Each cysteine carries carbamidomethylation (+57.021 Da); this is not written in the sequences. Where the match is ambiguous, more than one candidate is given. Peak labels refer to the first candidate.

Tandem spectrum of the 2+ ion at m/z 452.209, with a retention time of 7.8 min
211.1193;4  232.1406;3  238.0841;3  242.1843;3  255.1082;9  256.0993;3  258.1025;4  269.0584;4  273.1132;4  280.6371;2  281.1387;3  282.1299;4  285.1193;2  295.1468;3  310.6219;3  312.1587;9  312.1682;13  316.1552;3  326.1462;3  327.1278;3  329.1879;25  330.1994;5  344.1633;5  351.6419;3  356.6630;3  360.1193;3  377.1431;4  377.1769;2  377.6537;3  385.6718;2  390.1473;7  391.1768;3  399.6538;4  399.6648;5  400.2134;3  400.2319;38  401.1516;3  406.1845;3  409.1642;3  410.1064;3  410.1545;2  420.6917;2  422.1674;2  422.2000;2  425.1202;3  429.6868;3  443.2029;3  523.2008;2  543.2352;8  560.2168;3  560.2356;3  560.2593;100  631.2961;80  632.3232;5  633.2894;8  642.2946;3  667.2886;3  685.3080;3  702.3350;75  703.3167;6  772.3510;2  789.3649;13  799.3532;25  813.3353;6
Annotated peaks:
y2: 232.14
b3-H2O: 255.11
y5++: 280.64
y3-NH3: 312.17
y6++: 316.16
b4-H2O: 326.15
b4-NH3: 327.13
y3: 329.19
b4: 344.16
SAAC internal: 390.15
y4: 400.23
precursor-H2O++: 443.20
y5-NH3: 543.24
y5: 560.26
y6: 631.30
y7-NH3: 685.31
y7: 702.34
y8-NH3: 772.35
y8: 789.36
Best match: NSAACAPGR
Conf.: 99%
Calculated monoisotopic mass: 902.4028 Da; Explained intensity: 69%; Cleavages seen: 7 of 8; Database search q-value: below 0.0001; Species: Caulobacter vibrioides; Neutral mass: 902.403 Da; Order not fixed by the main ion series: G8-R9

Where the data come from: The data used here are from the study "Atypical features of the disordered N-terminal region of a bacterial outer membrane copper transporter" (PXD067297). The origin of the sample is Caulobacter vibrioides NA1000. Conditions of this sample: strain: NA1000; medium: PYE. Protein digestion was performed with trypsin. Recorded on timsTOF Pro.